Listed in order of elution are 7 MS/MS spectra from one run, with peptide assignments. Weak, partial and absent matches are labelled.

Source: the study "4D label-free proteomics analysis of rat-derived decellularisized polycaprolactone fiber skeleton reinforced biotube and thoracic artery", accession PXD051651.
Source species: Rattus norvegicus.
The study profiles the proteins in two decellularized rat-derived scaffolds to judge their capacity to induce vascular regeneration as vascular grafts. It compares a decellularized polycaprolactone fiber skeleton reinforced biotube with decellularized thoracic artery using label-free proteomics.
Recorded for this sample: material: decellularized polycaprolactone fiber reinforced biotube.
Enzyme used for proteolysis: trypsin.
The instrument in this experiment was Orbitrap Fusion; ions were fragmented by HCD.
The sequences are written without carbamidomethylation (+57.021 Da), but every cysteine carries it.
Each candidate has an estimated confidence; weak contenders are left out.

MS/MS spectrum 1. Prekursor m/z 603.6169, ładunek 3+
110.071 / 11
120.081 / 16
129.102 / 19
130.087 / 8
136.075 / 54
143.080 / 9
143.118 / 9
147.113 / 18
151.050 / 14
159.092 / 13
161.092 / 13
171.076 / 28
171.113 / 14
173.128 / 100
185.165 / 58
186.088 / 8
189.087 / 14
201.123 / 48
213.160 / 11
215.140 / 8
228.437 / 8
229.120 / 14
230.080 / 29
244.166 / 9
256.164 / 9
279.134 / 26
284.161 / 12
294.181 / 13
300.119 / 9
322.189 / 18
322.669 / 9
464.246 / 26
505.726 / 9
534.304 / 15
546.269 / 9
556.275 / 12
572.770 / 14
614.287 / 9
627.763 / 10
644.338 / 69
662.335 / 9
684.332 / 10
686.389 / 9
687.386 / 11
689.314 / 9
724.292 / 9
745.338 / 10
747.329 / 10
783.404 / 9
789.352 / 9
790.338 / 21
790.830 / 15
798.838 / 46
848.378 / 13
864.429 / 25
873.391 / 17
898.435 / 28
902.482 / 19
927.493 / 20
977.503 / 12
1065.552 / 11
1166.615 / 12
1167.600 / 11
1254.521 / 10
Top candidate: LVDNLDEHQMYEFR
Reliability: 90%
Peak assignments:
110.071 / 11 immonium H
120.081 / 16 immonium F
129.102 / 19 ?
130.087 / 8 ?
136.075 / 54 immonium Y
143.080 / 9 ?
143.118 / 9 ?
147.113 / 18 ?
151.050 / 14 ?
159.092 / 13 ?
161.092 / 13 ?
171.076 / 28 ?
171.113 / 14 ?
173.128 / 100 ?
185.165 / 58 a2
186.088 / 8 ?
189.087 / 14 ?
201.123 / 48 ?
213.160 / 11 b2
215.140 / 8 ?
228.437 / 8 ?
229.120 / 14 ?
230.080 / 29 ?
244.166 / 9 ?
256.164 / 9 ?
279.134 / 26 ?
284.161 / 12 ?
294.181 / 13 ?
300.119 / 9 ?
322.189 / 18 y2
322.669 / 9 ?
464.246 / 26 ?
505.726 / 9 y7²⁺
534.304 / 15 ?
546.269 / 9 ?
556.275 / 12 ?
572.770 / 14 ?
614.287 / 9 y4
627.763 / 10 y9²⁺
644.338 / 69 ?
662.335 / 9 ?
684.332 / 10 ?
686.389 / 9 ?
687.386 / 11 ?
689.314 / 9 ?
724.292 / 9 ?
745.338 / 10 y5
747.329 / 10 ?
783.404 / 9 ?
789.352 / 9 ?
790.338 / 21 y12-NH3²⁺
790.830 / 15 ?
798.838 / 46 y12²⁺
848.378 / 13 y13²⁺
864.429 / 25 ?
873.391 / 17 y6
898.435 / 28 ?
902.482 / 19 ?
927.493 / 20 ?
977.503 / 12 ?
1065.552 / 11 ?
1166.615 / 12 ?
1167.600 / 11 ?
1254.521 / 10 y9

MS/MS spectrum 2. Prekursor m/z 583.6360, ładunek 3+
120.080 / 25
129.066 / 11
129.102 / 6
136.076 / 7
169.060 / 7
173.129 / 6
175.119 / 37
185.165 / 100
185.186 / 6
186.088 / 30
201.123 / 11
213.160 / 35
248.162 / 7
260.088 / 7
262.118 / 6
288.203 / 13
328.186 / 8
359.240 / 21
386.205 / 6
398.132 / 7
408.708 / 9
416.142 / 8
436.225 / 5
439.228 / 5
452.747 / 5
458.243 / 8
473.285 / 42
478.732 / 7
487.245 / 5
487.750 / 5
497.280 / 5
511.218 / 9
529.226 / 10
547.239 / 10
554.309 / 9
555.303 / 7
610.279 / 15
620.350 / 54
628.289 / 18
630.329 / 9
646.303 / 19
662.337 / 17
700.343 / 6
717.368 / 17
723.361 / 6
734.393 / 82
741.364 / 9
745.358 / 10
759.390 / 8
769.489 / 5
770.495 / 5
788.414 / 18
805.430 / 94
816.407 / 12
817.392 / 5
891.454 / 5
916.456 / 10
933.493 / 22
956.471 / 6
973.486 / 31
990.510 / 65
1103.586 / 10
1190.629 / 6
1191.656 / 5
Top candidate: LVDGSSSLGQANFNAIR
Reliability: 99%
Peak assignments:
120.080 / 25 immonium F
129.066 / 11 ?
129.102 / 6 ?
136.076 / 7 ?
169.060 / 7 ?
173.129 / 6 internal SL-CO
175.119 / 37 y1
185.165 / 100 a2
185.186 / 6 ?
186.088 / 30 internal GQ
201.123 / 11 internal SL
213.160 / 35 b2
248.162 / 7 ?
260.088 / 7 internal DGS
262.118 / 6 internal NF
288.203 / 13 y2
328.186 / 8 b3
359.240 / 21 y3
386.205 / 6 internal SLGQ
398.132 / 7 ?
408.708 / 9 ?
416.142 / 8 ?
436.225 / 5 ?
439.228 / 5 ?
452.747 / 5 ?
458.243 / 8 ?
473.285 / 42 y4
478.732 / 7 ?
487.245 / 5 y9-NH3²⁺
487.750 / 5 y9-NH3²⁺ isotope
497.280 / 5 ?
511.218 / 9 ?
529.226 / 10 ?
547.239 / 10 ?
554.309 / 9 ?
555.303 / 7 ?
610.279 / 15 ?
620.350 / 54 y5
628.289 / 18 b7-H2O
630.329 / 9 y12-H2O²⁺
646.303 / 19 b7
662.337 / 17 ?
700.343 / 6 ?
717.368 / 17 y6-NH3
723.361 / 6 ?
734.393 / 82 y6
741.364 / 9 ?
745.358 / 10 ?
759.390 / 8 b8
769.489 / 5 ?
770.495 / 5 ?
788.414 / 18 a9
805.430 / 94 y7
816.407 / 12 b9
817.392 / 5 ?
891.454 / 5 ?
916.456 / 10 y8-NH3
933.493 / 22 y8
956.471 / 6 ?
973.486 / 31 y9-NH3
990.510 / 65 y9
1103.586 / 10 y10
1190.629 / 6 y11
1191.656 / 5 ?

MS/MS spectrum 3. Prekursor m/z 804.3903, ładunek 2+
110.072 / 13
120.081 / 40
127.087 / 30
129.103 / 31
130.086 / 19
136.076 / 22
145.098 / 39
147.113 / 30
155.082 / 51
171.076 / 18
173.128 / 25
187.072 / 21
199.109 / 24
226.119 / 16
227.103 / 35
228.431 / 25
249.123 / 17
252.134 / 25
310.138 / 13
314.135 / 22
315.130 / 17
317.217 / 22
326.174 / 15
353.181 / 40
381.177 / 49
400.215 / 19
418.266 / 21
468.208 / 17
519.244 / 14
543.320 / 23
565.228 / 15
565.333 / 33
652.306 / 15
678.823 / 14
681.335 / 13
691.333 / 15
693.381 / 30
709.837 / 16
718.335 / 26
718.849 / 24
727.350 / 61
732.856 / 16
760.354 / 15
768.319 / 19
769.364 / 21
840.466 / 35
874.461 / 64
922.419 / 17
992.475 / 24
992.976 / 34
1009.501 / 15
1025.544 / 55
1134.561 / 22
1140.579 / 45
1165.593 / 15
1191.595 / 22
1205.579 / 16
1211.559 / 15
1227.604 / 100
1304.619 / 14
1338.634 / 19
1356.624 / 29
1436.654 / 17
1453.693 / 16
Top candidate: (+26.02)-AGPESDGQFQFTGIK
Reliability: 90%
Peak assignments:
110.072 / 13 ?
120.081 / 40 immonium F
127.087 / 30 a2
129.103 / 31 y1-H2O
130.086 / 19 y1-NH3
136.076 / 22 ?
145.098 / 39 ?
147.113 / 30 y1
155.082 / 51 b2
171.076 / 18 ?
173.128 / 25 ?
187.072 / 21 ?
199.109 / 24 internal PE-CO
226.119 / 16 ?
227.103 / 35 internal PE
228.431 / 25 ?
249.123 / 17 internal FT
252.134 / 25 b3
310.138 / 13 ?
314.135 / 22 internal PES
315.130 / 17 ?
317.217 / 22 y3
326.174 / 15 ?
353.181 / 40 a4
381.177 / 49 b4
400.215 / 19 ?
418.266 / 21 y4
468.208 / 17 b5
519.244 / 14 ?
543.320 / 23 ?
565.228 / 15 b6-H2O
565.333 / 33 y5
652.306 / 15 ?
678.823 / 14 y12²⁺
681.335 / 13 ?
691.333 / 15 ?
693.381 / 30 ?
709.837 / 16 ?
718.335 / 26 y13-H2O²⁺
718.849 / 24 y13-NH3²⁺
727.350 / 61 y13²⁺
732.856 / 16 ?
760.354 / 15 ?
768.319 / 19 b8
769.364 / 21 ?
840.466 / 35 y7
874.461 / 64 ?
922.419 / 17 ?
992.475 / 24 ?
992.976 / 34 ?
1009.501 / 15 ?
1025.544 / 55 y9
1134.561 / 22 ?
1140.579 / 45 y10
1165.593 / 15 ?
1191.595 / 22 ?
1205.579 / 16 ?
1211.559 / 15 ?
1227.604 / 100 y11
1304.619 / 14 ?
1338.634 / 19 y12-H2O
1356.624 / 29 y12
1436.654 / 17 y13-NH3
1453.693 / 16 y13

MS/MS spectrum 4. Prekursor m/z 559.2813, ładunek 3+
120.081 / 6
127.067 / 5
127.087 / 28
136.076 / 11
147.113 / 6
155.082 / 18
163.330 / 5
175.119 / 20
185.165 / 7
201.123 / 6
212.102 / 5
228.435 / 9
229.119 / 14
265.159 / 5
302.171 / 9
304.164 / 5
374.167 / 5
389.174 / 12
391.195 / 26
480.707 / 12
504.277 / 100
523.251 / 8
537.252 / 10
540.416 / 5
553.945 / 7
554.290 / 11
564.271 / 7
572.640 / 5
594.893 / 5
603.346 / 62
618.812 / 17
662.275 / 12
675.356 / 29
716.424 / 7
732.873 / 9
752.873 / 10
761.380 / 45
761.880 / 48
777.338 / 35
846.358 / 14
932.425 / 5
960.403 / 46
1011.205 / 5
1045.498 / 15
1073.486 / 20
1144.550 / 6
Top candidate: GPGDLEAPSNLVISER, carrying a sodium ion in place of a proton (+21.982 Da) at an undetermined site
Reliability: 90%
Peak assignments:
120.081 / 6 ?
127.067 / 5 ?
127.087 / 28 a2
136.076 / 11 ?
147.113 / 6 ?
155.082 / 18 b2
163.330 / 5 ?
175.119 / 20 y1
185.165 / 7 ?
201.123 / 6 internal IS
212.102 / 5 b3
228.435 / 9 ?
229.119 / 14 internal DL
265.159 / 5 ?
302.171 / 9 y5²⁺
304.164 / 5 y2
374.167 / 5 y3-NH3
389.174 / 12 ?
391.195 / 26 y3
480.707 / 12 ?
504.277 / 100 y4
523.251 / 8 ?
537.252 / 10 ?
540.416 / 5 ?
553.945 / 7 ?
554.290 / 11 ?
564.271 / 7 ?
572.640 / 5 ?
594.893 / 5 ?
603.346 / 62 y5
618.812 / 17 y11²⁺
662.275 / 12 b7
675.356 / 29 y12²⁺
716.424 / 7 y6
732.873 / 9 y13²⁺
752.873 / 10 y14-NH3²⁺
761.380 / 45 y14²⁺
761.880 / 48 y14²⁺ isotope
777.338 / 35 ?
846.358 / 14 b9
932.425 / 5 ?
960.403 / 46 b10
1011.205 / 5 ?
1045.498 / 15 a11
1073.486 / 20 b11
1144.550 / 6 ?

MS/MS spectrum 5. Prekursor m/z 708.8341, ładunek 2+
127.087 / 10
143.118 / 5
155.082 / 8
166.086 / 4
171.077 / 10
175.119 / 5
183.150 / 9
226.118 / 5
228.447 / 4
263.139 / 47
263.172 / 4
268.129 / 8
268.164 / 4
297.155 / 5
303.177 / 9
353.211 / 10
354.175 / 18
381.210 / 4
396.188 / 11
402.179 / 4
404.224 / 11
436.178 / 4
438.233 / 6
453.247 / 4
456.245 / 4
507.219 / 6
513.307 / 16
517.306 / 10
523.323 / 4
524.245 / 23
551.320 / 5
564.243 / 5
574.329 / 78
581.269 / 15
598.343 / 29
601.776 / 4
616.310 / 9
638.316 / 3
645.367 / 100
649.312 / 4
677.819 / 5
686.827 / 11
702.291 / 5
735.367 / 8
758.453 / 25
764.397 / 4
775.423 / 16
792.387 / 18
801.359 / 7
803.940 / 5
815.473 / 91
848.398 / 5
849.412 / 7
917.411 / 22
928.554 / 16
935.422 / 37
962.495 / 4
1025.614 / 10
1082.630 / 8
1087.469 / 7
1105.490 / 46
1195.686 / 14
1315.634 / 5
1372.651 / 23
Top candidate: GDQCQLVGPAQPF
Reliability: 40%
Other possibilities: none of these (confidence 60%)
Peak assignments:
127.087 / 10 ?
143.118 / 5 ?
155.082 / 8 ?
166.086 / 4 y1
171.077 / 10 ?
175.119 / 5 ?
183.150 / 9 ?
226.118 / 5 ?
228.447 / 4 ?
263.139 / 47 y2
263.172 / 4 ?
268.129 / 8 ?
268.164 / 4 ?
297.155 / 5 ?
303.177 / 9 ?
353.211 / 10 ?
354.175 / 18 ?
381.210 / 4 ?
396.188 / 11 ?
402.179 / 4 ?
404.224 / 11 ?
436.178 / 4 ?
438.233 / 6 ?
453.247 / 4 ?
456.245 / 4 ?
507.219 / 6 ?
513.307 / 16 ?
517.306 / 10 ?
523.323 / 4 ?
524.245 / 23 ?
551.320 / 5 ?
564.243 / 5 ?
574.329 / 78 ?
581.269 / 15 ?
598.343 / 29 ?
601.776 / 4 ?
616.310 / 9 y6
638.316 / 3 ?
645.367 / 100 ?
649.312 / 4 ?
677.819 / 5 ?
686.827 / 11 ?
702.291 / 5 b6
735.367 / 8 ?
758.453 / 25 ?
764.397 / 4 ?
775.423 / 16 ?
792.387 / 18 ?
801.359 / 7 b7
803.940 / 5 ?
815.473 / 91 ?
848.398 / 5 ?
849.412 / 7 ?
917.411 / 22 ?
928.554 / 16 ?
935.422 / 37 ?
962.495 / 4 ?
1025.614 / 10 ?
1082.630 / 8 ?
1087.469 / 7 ?
1105.490 / 46 ?
1195.686 / 14 ?
1315.634 / 5 ?
1372.651 / 23 ?

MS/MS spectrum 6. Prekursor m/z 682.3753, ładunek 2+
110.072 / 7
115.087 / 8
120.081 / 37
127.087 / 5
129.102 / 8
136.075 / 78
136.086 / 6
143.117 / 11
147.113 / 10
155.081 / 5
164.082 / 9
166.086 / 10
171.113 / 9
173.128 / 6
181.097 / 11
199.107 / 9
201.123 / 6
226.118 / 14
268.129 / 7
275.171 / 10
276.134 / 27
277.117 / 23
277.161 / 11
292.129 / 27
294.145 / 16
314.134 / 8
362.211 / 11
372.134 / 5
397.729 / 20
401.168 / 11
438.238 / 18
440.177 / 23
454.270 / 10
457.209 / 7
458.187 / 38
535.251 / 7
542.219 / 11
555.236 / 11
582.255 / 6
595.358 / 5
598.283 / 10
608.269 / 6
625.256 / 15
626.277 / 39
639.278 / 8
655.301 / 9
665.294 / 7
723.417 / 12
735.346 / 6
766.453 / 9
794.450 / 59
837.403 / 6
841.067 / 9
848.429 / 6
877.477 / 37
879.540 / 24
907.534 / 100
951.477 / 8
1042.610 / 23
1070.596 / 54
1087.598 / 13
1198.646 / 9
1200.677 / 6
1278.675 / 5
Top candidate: RPIVEQALYQF
Reliability: 99%
Peak assignments:
110.072 / 7 ?
115.087 / 8 ?
120.081 / 37 immonium F
127.087 / 5 ?
129.102 / 8 ?
136.075 / 78 immonium Y
136.086 / 6 ?
143.117 / 11 ?
147.113 / 10 ?
155.081 / 5 ?
164.082 / 9 ?
166.086 / 10 y1
171.113 / 9 ?
173.128 / 6 ?
181.097 / 11 ?
199.107 / 9 ?
201.123 / 6 ?
226.118 / 14 ?
268.129 / 7 ?
275.171 / 10 ?
276.134 / 27 y2-H2O
277.117 / 23 y2-NH3
277.161 / 11 ?
292.129 / 27 internal YQ
294.145 / 16 y2
314.134 / 8 ?
362.211 / 11 b6²⁺
372.134 / 5 ?
397.729 / 20 b7²⁺
401.168 / 11 ?
438.238 / 18 ?
440.177 / 23 y3-NH3
454.270 / 10 b8²⁺
457.209 / 7 y3
458.187 / 38 ?
535.251 / 7 ?
542.219 / 11 ?
555.236 / 11 ?
582.255 / 6 ?
595.358 / 5 b5
598.283 / 10 ?
608.269 / 6 ?
625.256 / 15 ?
626.277 / 39 ?
639.278 / 8 ?
655.301 / 9 ?
665.294 / 7 ?
723.417 / 12 b6
735.346 / 6 ?
766.453 / 9 a7
794.450 / 59 b7
837.403 / 6 ?
841.067 / 9 ?
848.429 / 6 ?
877.477 / 37 ?
879.540 / 24 a8
907.534 / 100 b8
951.477 / 8 ?
1042.610 / 23 a9
1070.596 / 54 b9
1087.598 / 13 ?
1198.646 / 9 b10
1200.677 / 6 ?
1278.675 / 5 ?

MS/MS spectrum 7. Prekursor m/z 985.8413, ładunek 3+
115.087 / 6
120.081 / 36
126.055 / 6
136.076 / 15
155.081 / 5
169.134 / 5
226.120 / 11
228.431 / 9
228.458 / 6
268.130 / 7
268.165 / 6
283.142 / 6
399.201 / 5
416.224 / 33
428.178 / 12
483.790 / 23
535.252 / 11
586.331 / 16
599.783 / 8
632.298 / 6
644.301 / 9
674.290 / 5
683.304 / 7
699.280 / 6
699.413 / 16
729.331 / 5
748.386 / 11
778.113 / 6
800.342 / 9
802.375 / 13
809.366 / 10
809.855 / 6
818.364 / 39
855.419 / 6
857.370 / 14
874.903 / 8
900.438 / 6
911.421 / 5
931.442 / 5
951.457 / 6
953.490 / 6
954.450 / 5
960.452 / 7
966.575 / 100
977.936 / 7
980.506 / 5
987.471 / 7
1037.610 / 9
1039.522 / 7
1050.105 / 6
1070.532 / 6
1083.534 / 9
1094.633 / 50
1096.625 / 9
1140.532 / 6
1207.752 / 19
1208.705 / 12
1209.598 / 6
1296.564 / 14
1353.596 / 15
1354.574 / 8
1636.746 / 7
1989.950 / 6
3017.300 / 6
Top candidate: GPSGEP(+15.99)GTTGPP(+15.99)GTAGPQGLLGAPGILGLPGSR
Reliability: 35%
Other possibilities: none of these (confidence 65%)
Peak assignments:
115.087 / 6 ?
120.081 / 36 ?
126.055 / 6 ?
136.076 / 15 ?
155.081 / 5 b2
169.134 / 5 ?
226.120 / 11 internal PQ
228.431 / 9 ?
228.458 / 6 ?
268.130 / 7 internal GPP(+15.99)
268.165 / 6 internal PGI
283.142 / 6 internal GPQ
399.201 / 5 y4-NH3
416.224 / 33 y4
428.178 / 12 b5
483.790 / 23 y10²⁺
535.252 / 11 ?
586.331 / 16 y6
599.783 / 8 ?
632.298 / 6 ?
644.301 / 9 ?
674.290 / 5 ?
683.304 / 7 ?
699.280 / 6 ?
699.413 / 16 y7
729.331 / 5 ?
748.386 / 11 ?
778.113 / 6 ?
800.342 / 9 b9
802.375 / 13 ?
809.366 / 10 ?
809.855 / 6 ?
818.364 / 39 ?
855.419 / 6 ?
857.370 / 14 b10
874.903 / 8 ?
900.438 / 6 ?
911.421 / 5 ?
931.442 / 5 ?
951.457 / 6 ?
953.490 / 6 ?
954.450 / 5 ?
960.452 / 7 ?
966.575 / 100 y10
977.936 / 7 ?
980.506 / 5 ?
987.471 / 7 ?
1037.610 / 9 y11
1039.522 / 7 ?
1050.105 / 6 ?
1070.532 / 6 ?
1083.534 / 9 ?
1094.633 / 50 y12
1096.625 / 9 ?
1140.532 / 6 ?
1207.752 / 19 ?
1208.705 / 12 ?
1209.598 / 6 ?
1296.564 / 14 b15
1353.596 / 15 b16
1354.574 / 8 ?
1636.746 / 7 ?
1989.950 / 6 b23
3017.300 / 6 ?